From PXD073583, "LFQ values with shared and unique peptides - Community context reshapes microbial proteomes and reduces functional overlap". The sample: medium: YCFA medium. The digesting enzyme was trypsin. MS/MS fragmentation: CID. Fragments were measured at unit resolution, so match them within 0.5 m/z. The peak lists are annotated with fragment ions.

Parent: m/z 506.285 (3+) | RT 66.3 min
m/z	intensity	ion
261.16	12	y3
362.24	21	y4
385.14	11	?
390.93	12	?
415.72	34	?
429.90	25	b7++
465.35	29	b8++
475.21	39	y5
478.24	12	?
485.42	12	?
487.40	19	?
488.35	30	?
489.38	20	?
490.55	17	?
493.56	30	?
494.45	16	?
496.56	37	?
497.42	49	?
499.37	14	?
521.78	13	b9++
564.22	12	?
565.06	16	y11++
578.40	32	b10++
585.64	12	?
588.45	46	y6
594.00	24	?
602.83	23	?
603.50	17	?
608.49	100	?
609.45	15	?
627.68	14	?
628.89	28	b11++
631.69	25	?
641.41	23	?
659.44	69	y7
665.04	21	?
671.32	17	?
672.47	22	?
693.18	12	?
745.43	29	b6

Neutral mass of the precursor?
Mass (neutral) 1515.833 Da, computed as (m/z − 1.00728) × 3.

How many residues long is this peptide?
Residue count: 14.

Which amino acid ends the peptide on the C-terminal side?
Lysine, K.

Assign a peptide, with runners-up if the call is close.
KEMLQDIAILTGGK
Reliability: 0.99
Alternative assignments: -

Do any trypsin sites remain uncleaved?
1 found, after K1.

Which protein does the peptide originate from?
Chaperonin GroEL (groEL, A0A1M5YVS5, Butyrivibrio fibrisolvens), residues 284 to 297.